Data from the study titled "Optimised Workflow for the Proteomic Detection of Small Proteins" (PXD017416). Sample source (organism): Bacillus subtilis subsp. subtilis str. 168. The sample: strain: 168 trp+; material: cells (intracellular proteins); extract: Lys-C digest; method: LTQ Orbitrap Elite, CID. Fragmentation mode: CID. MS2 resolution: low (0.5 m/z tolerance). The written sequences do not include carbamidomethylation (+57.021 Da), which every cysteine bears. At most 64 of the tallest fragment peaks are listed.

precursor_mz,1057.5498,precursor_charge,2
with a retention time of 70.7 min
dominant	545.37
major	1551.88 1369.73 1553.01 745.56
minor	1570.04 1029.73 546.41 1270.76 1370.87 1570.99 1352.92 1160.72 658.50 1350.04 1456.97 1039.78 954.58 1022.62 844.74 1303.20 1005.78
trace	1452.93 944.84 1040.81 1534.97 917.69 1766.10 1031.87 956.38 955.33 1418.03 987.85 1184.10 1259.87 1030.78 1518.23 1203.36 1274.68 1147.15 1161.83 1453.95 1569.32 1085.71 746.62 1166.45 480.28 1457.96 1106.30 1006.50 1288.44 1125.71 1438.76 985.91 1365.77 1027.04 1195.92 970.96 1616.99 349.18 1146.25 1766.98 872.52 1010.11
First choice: ADPTIVEEVMNAVSIPVMAK (99%)
Mods: none | Molecular formula: C92H156N22O30S2 | Calculated mass: 2113.0799 Da | Source protein: Pyridoxal 5'-phosphate synthase subunit PdxS (pdxS, P37527) | Organism: Bacillus subtilis | Precursor neutral mass: 2113.085 Da | Specificity: one end was not made by the enzyme | Residues whose order the peaks leave open: A1-I5, V6-E8, N11-A12, P16-V17, M18-K20
Fragment annotation:
m/z 349.18: y3
m/z 480.28: b5-H2O
m/z 545.37: y5
m/z 546.41: y5 M+1
m/z 658.50: y6
m/z 745.56: y7
m/z 746.62: y7 M+1
m/z 844.74: y8
m/z 954.58: b9
m/z 1029.73: y10
m/z 1030.78: y10 M+1
m/z 1085.71: b10
m/z 1160.72: y11
m/z 1161.83: y11 M+1
m/z 1259.87: y12
m/z 1270.76: b12
m/z 1369.73: b13
m/z 1438.76: b14-H2O
m/z 1456.97: b14
m/z 1457.96: b14 M+1
m/z 1551.88: b15-H2O
m/z 1553.01: b15-H2O M+1
m/z 1570.04: b15
m/z 1570.99: b15 M+1
m/z 1616.99: y15
m/z 1766.10: b17
m/z 1766.98: b17 M+1